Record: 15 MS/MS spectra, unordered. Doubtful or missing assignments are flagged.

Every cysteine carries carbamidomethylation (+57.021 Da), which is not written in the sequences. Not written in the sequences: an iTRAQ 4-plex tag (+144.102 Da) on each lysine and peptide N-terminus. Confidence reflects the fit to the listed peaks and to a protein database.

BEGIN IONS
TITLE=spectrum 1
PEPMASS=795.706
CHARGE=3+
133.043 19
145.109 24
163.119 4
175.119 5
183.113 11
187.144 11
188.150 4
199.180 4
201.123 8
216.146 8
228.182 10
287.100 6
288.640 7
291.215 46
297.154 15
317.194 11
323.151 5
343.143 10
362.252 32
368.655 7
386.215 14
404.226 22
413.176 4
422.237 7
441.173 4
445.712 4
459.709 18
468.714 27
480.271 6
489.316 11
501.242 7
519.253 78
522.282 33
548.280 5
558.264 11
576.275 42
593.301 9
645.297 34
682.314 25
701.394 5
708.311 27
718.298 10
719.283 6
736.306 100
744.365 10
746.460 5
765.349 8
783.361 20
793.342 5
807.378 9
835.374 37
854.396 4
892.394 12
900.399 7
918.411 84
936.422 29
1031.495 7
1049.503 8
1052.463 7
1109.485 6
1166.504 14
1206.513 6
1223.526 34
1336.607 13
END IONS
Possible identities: none found

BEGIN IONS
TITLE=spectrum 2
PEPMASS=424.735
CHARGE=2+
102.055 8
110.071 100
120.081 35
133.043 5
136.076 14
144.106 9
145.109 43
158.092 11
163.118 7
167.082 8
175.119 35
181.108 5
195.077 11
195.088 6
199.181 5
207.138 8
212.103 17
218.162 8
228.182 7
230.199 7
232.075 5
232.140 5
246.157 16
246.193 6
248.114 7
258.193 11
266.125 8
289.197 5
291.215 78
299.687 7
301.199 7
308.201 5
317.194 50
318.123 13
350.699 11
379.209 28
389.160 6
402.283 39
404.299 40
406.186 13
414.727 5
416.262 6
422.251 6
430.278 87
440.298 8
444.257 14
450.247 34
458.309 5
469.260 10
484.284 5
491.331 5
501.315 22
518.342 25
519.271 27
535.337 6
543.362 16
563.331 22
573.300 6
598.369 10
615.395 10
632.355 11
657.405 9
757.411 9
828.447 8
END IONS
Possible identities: unknown

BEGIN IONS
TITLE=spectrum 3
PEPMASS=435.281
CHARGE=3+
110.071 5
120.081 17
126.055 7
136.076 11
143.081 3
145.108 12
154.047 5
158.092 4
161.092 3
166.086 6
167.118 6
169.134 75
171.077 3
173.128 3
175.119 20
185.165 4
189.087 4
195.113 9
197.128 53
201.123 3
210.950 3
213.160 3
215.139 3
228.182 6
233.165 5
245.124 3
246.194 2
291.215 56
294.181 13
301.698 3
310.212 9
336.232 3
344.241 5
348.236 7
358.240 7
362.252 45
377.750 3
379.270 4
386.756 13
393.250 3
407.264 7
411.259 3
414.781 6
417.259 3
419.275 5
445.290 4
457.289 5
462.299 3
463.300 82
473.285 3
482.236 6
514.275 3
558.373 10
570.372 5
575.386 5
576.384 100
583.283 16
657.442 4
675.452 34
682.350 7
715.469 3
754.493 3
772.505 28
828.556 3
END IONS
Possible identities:
- NAKIGIQK (25%)
- INSRILTAK (20%)
Marked peaks for the leading candidate:
m/z 291.22: y1
m/z 301.70: b3^2+
m/z 358.24: b4^2+
m/z 377.75: b5-18^2+
m/z 386.76: b5^2+
m/z 419.28: y2
m/z 715.47: b4
m/z 754.49: b5-18
m/z 772.51: b5

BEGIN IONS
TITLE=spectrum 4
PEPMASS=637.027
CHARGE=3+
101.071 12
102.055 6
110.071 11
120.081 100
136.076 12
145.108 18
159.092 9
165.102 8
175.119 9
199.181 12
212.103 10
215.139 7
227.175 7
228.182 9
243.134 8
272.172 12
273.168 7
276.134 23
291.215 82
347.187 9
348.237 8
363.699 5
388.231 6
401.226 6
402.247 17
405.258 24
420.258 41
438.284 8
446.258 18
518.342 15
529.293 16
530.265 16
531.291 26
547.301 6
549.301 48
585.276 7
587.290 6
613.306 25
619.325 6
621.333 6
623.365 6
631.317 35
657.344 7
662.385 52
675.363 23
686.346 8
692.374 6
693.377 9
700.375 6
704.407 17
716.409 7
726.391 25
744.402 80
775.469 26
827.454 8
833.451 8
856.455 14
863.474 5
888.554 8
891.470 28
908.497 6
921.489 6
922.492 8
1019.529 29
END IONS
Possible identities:
- EPVTDIGLLGFFQGK (60%)
Marked peaks:
m/z 101.07: imm Q
m/z 102.06: imm E
m/z 120.08: imm F
m/z 145.11: tag ion
m/z 291.22: y1
m/z 348.24: y2
m/z 623.37: y4
m/z 686.35: b5
m/z 827.45: y6
m/z 856.46: b7

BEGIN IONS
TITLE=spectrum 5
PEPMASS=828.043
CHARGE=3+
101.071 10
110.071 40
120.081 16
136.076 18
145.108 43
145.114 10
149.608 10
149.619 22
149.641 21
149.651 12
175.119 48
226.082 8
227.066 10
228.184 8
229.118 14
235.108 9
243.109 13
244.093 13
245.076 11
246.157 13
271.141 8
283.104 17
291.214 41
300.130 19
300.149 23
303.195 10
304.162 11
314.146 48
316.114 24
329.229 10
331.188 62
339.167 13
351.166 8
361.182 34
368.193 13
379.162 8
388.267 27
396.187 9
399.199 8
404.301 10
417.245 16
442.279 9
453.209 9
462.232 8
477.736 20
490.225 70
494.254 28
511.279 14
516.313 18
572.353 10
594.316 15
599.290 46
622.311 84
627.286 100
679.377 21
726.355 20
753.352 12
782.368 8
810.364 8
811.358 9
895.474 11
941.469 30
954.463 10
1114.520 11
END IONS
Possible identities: unidentified

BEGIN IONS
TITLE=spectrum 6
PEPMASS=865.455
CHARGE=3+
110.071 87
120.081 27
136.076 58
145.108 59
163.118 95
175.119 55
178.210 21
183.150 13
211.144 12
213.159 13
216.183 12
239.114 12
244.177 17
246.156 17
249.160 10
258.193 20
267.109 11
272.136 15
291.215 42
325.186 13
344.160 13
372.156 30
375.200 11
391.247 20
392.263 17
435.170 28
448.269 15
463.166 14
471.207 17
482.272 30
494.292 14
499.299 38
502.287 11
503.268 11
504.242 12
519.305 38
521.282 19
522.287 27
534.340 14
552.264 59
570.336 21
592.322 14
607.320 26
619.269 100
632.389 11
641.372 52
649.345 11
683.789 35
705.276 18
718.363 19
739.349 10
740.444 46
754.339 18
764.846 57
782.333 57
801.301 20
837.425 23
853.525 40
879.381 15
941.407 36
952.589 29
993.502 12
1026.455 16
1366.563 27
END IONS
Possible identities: not identified

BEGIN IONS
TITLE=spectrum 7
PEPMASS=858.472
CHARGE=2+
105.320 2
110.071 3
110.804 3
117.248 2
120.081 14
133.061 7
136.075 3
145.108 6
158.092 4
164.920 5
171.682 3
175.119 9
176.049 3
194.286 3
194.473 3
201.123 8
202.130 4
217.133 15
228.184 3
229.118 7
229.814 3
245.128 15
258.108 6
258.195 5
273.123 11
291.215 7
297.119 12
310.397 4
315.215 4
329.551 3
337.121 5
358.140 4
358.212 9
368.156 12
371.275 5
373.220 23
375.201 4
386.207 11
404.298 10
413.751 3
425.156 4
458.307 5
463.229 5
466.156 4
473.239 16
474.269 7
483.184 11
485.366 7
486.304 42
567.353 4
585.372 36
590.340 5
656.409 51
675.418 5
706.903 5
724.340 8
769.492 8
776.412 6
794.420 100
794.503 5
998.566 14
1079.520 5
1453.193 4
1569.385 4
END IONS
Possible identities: unassigned

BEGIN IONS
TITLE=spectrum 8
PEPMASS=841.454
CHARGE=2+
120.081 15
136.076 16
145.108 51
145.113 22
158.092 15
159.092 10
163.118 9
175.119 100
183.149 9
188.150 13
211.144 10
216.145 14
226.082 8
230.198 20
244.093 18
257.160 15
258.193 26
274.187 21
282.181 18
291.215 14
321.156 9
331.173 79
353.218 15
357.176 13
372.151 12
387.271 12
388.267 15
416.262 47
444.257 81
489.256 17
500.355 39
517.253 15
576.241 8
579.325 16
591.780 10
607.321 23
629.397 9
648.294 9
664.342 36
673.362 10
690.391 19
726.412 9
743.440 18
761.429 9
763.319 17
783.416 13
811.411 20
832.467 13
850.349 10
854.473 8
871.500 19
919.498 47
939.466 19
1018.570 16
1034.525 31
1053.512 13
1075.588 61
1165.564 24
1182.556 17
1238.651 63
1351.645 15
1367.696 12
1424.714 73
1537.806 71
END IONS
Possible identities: none found

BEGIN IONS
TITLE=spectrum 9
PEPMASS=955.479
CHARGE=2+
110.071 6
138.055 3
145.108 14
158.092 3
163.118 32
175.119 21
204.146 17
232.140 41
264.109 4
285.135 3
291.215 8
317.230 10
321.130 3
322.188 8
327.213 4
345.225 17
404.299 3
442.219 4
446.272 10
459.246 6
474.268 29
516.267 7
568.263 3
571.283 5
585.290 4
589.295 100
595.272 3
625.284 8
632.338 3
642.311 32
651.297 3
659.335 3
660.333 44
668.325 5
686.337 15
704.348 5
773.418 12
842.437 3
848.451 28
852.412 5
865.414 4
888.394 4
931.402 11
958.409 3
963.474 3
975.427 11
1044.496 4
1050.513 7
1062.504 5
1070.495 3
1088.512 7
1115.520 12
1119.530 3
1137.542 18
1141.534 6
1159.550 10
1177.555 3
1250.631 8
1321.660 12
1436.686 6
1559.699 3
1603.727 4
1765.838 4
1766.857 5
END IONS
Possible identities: unknown

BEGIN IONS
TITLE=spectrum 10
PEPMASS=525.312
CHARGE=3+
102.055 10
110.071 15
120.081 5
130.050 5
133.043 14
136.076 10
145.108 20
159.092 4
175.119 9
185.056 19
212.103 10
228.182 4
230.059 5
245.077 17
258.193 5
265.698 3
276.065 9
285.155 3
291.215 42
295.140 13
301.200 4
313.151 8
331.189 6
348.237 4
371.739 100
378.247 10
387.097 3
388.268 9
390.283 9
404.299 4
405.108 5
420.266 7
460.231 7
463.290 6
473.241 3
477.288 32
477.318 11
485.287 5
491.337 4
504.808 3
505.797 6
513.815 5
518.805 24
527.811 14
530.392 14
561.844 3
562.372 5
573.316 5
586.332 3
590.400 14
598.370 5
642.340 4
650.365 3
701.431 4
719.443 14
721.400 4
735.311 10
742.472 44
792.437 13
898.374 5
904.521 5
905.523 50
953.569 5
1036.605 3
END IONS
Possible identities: no peptide assigned

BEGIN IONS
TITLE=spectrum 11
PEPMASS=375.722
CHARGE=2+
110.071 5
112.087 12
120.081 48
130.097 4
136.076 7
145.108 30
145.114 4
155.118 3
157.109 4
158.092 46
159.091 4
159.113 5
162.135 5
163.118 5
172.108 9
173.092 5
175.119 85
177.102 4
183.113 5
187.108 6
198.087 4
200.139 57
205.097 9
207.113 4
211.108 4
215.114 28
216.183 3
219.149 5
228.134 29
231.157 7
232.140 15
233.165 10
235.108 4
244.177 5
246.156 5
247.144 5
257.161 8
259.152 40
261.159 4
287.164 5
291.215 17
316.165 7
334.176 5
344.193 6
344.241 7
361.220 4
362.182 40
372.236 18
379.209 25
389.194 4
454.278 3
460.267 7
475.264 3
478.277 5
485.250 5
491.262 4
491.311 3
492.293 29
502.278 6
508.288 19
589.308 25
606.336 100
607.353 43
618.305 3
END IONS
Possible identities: unassigned

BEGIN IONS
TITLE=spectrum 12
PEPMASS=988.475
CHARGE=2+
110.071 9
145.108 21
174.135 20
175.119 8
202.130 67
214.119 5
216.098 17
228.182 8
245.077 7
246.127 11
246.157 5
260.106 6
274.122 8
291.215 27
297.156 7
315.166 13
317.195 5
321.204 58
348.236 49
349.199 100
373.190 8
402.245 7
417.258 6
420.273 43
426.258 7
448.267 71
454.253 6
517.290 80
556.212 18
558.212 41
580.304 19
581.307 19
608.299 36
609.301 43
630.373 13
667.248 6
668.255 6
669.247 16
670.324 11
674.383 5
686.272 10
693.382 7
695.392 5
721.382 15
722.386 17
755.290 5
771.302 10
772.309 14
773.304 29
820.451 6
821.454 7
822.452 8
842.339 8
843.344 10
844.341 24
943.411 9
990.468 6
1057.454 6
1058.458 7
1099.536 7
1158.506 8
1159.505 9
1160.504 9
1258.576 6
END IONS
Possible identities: unidentified

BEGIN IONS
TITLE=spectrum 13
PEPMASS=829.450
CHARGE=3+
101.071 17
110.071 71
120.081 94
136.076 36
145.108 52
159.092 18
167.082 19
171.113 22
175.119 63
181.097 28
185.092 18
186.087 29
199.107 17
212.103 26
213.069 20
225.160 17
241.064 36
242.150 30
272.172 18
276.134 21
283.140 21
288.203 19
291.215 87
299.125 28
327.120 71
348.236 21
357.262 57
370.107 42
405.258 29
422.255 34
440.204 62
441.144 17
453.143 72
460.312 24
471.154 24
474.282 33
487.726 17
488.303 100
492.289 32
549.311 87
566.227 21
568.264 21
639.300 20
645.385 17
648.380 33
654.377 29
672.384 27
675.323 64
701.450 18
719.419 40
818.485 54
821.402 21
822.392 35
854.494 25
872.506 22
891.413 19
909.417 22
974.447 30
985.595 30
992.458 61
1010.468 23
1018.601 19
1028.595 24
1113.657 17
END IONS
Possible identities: unknown

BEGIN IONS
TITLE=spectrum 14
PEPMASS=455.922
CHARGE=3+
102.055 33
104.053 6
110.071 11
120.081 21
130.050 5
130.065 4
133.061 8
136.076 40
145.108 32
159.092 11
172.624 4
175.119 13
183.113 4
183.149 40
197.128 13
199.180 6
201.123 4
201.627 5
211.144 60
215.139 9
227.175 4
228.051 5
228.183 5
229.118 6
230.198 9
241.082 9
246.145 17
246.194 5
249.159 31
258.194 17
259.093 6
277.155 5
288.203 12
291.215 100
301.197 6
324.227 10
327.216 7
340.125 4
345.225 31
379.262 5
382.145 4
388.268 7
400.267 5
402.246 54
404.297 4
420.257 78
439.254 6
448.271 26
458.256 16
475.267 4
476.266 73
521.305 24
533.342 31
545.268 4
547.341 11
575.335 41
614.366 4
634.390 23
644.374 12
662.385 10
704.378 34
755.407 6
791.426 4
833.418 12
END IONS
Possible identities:
- ISMVEELEK (99%)
Marked peaks:
m/z 102.06: imm E
m/z 104.05: imm M
m/z 145.11: tag ion
m/z 201.12: VE-28 internal
m/z 201.63: y2-18^2+
m/z 229.12: VE internal
m/z 230.20: a1
m/z 241.08: EE-18 internal
m/z 258.19: b1
m/z 259.09: EE internal
m/z 291.22: y1
m/z 327.22: b2-18
m/z 345.23: b2
m/z 402.25: y2-18
m/z 420.26: y2
m/z 448.27: a3
m/z 458.26: b3-18
m/z 476.27: b3
m/z 533.34: y3
m/z 547.34: a4
m/z 575.34: b4
m/z 644.37: y4-18
m/z 662.39: y4
m/z 704.38: b5
m/z 791.43: y5
m/z 833.42: b6

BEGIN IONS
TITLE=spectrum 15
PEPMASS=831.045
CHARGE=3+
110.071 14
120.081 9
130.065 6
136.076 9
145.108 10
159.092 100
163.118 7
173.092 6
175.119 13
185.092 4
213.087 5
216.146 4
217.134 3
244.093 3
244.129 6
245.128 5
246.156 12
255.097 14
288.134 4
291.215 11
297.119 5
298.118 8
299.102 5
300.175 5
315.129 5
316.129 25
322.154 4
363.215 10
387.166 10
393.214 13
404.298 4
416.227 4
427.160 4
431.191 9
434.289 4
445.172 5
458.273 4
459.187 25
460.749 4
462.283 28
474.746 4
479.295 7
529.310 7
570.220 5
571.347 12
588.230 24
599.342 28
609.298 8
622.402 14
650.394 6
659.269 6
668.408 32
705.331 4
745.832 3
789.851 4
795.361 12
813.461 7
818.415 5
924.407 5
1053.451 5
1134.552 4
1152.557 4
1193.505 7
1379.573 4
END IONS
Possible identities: unassigned

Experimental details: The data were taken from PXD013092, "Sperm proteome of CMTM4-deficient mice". organism=Mus musculus. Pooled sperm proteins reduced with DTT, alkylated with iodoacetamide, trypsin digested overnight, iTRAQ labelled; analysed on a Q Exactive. Sample details: material: sperm; itraq mix: Cmtm4 knockout and wild type. Enzymatic digestion was performed using trypsin. The experiment used Q Exactive as its mass spectrometer.